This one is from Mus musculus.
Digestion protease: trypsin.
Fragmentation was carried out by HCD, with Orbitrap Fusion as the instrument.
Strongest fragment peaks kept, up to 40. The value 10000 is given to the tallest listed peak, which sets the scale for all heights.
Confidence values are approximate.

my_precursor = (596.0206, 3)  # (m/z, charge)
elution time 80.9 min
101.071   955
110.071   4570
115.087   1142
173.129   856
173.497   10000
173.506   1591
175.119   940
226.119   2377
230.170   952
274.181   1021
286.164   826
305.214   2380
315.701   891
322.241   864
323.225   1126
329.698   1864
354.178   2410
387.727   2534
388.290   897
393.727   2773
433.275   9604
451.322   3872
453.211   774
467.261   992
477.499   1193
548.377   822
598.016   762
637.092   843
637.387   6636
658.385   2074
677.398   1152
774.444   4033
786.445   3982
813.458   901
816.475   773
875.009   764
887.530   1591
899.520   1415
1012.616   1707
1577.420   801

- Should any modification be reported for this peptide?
  Yes, list a TMTpro tag on the N-terminus and a TMTpro tag on K10.

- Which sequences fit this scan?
  [+304.2071]-QPQQIIHGEK[+304.2071]
Confidence: firm

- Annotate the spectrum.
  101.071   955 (imm Q)
110.071   4570 (imm H)
115.087   1142 (?)
173.129   856 (?)
173.497   10000 (?)
173.506   1591 (?)
175.119   940 (?)
226.119   2377 (int. PQ)
230.170   952 (?)
274.181   1021 (?)
286.164   826 (?)
305.214   2380 (whole tag)
315.701   891 (?)
322.241   864 (?)
323.225   1126 (?)
329.698   1864 (?)
354.178   2410 (int. PQQ)
387.727   2534 (y4++)
388.290   897 (?)
393.727   2773 (?)
433.275   9604 (b1)
451.322   3872 (y1)
453.211   774 (?)
467.261   992 (int. PQQI)
477.499   1193 (?)
548.377   822 (?)
598.016   762 (?)
637.092   843 (?)
637.387   6636 (y3)
658.385   2074 (b3)
677.398   1152 (y9++)
774.444   4033 (y4)
786.445   3982 (b4)
813.458   901 (?)
816.475   773 (?)
875.009   764 (?)
887.530   1591 (y5)
899.520   1415 (?)
1012.616   1707 (b6)
1577.420   801 (?)